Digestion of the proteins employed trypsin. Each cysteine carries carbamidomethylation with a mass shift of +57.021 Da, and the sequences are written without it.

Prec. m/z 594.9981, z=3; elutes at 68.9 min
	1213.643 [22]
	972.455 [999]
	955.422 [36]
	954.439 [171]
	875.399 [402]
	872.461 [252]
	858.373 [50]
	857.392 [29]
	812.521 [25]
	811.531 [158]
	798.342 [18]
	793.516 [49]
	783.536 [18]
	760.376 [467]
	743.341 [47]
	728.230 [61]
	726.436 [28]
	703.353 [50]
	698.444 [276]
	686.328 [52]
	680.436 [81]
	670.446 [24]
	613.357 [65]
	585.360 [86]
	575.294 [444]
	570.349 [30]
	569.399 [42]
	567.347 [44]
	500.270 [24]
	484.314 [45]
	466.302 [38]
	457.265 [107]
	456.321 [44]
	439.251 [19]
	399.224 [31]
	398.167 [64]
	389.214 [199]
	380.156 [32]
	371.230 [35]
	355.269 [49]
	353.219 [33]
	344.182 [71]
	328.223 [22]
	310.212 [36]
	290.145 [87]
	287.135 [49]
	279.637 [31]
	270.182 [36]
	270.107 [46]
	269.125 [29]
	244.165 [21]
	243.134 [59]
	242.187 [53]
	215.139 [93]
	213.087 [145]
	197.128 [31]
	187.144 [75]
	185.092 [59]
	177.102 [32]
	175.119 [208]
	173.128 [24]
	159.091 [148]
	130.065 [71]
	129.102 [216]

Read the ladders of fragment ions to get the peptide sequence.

Precursor m/z 594.9981 at 3+ works out to 1781.972 Da neutral mass.

Reading from the C-terminal end, the y series starts at water plus a proton (19.018):
y1 175.119: +156.101 = R
y2 290.145: +115.026 = D
y3 389.214: +99.069 = V
y4 575.294: +186.080 = W
y5 703.353: +128.059 = Q
y6 760.376: +57.023 = G
y7 875.399: +115.023 = D
y8 972.455: +97.056 = P
Between the last y ion and the whole peptide (MH+): 810.52 = a gap, not read here

b series, read from the N-terminus, starting from a proton (1.007):
b2 242.187: +241.180 = possibly K + L/I (order not shown)
b3 355.269: +113.082 = L/I
b4 456.321: +101.052 = T
b5 569.399: +113.078 = L/I
b6 698.444: +129.045 = E
b7 811.531: +113.087 = L/I

These steps get as far as [241.180 Da]LTLELPDGQWVDR, leaving the gaps open. Read L as L or I.

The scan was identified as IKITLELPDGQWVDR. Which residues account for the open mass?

IK weighs 241.179, for the gap of 241.180.
The peptide's calculated mass is 1781.968 Da.

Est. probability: 98%
Annotated peaks:
175.12: y1
290.15: y2
389.21: y3
575.29: y4
703.35: y5
760.38: y6
875.40: y7
972.46: y8
242.19: b2
355.27: b3
456.32: b4
569.40: b5
698.44: b6
811.53: b7
279.64: y4-NH3^2
686.33: y5-NH3
743.34: y6-NH3
857.39: y7-H2O
858.37: y7-NH3
954.44: y8-H2O
955.42: y8-NH3
680.44: b6-H2O
793.52: b7-H2O
670.45: a6
783.54: a7
185.09: int PD-CO
187.14: int IT-CO
197.13: int IT-H2O
213.09: int PD
215.14: int IT
243.13: int LE
270.11: int PDG
310.21: int ITL-H2O
328.22: int ITL
344.18: int TLE
398.17: int PDGQ
457.27: int ITLE
159.09: imm(W)